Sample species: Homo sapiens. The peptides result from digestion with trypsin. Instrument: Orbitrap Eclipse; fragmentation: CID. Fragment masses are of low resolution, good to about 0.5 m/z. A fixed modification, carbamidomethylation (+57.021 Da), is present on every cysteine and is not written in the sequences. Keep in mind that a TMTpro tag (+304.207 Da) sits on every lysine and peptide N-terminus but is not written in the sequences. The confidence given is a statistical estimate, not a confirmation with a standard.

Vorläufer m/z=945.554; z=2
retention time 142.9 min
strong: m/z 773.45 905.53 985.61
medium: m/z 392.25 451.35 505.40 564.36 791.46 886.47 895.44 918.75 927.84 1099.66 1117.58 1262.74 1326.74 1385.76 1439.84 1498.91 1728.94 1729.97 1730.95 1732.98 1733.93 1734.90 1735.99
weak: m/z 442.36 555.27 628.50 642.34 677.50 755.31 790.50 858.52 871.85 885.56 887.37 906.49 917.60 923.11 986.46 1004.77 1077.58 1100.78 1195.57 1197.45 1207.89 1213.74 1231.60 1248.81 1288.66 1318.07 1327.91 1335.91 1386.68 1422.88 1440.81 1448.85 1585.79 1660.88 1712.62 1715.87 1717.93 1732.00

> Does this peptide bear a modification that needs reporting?
No.

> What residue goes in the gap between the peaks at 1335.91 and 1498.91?
Gap: 163.00 | Match: tyrosine (Y) | Residue mass: 163.06

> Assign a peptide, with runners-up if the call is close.
SYSMIVNNLLK (0.99)

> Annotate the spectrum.
985.61	b6
905.53	y5
773.45	b4
886.47	b5
1117.58	y7
451.35	y1
1439.84	b10
564.36	y2
1326.74	b9
392.25	b1
1498.91	y10
791.46	y4
1099.66	b7
986.46	b6 iso1
1004.77	y6
677.50	y3
642.34	b3
906.49	y5 iso1
858.52	a5
1213.74	b8
1335.91	y9
1248.81	y8
1422.88	b10-NH3
887.37	b5 iso1
755.31	b4-H2O
1440.81	b10 iso1
1195.57	b8-H2O
555.27	b2
1327.91	b9 iso1